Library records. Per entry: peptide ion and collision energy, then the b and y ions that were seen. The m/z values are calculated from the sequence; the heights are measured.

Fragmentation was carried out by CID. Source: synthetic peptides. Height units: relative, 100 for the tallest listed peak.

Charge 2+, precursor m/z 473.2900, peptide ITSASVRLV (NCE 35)
215.1390 (32) <b_2>
231.1703 (4) <y_2>
302.1711 (1) <b_3>
366.2242 (4) <y_7²⁺>
373.2082 (8) <b_4>
387.2714 (10) <y_3>
414.7505 (17) <b_8²⁺>
416.7480 (5) <y_8²⁺>
460.2402 (3) <b_5>
486.3398 (15) <y_4>
559.3086 (3) <b_6>
573.3719 (30) <y_5>
644.4090 (10) <y_6>
715.4097 (9) <b_7>
731.4410 (100) <y_7>
828.4938 (5) <b_8>
832.4887 (7) <y_8>

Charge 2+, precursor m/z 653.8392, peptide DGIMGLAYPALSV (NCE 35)
205.1183 (13) <y_2>
286.1397 (8) <b_3>
318.2024 (5) <y_3>
389.2395 (2) <y_4>
417.1802 (16) <b_4>
474.2017 (2) <b_5>
486.2922 (100) <y_5>
587.2858 (44) <b_6>
658.3229 (9) <b_7>
720.3926 (41) <y_7>
821.3862 (96) <b_8>
833.4767 (3) <y_8>
890.4982 (13) <y_9>
918.4390 (2) <b_9>
989.4761 (13) <b_10>
1021.5387 (6) <y_10>
1102.5602 (65) <b_11>
1189.5922 (16) <b_12>

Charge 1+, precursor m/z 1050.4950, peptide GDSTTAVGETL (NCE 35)
361.1354 (3) <b_4>
419.2137 (3) <y_4>
462.1831 (1) <b_5>
518.2820 (27) <y_5>
533.2202 (8) <b_6>
589.3192 (19) <y_6>
632.2886 (74) <b_7>
689.3101 (12) <b_8>
690.3668 (8) <y_7>
791.4146 (5) <y_8>
818.3527 (81) <b_9>
878.4465 (7) <y_9>
919.4003 (100) <b_10>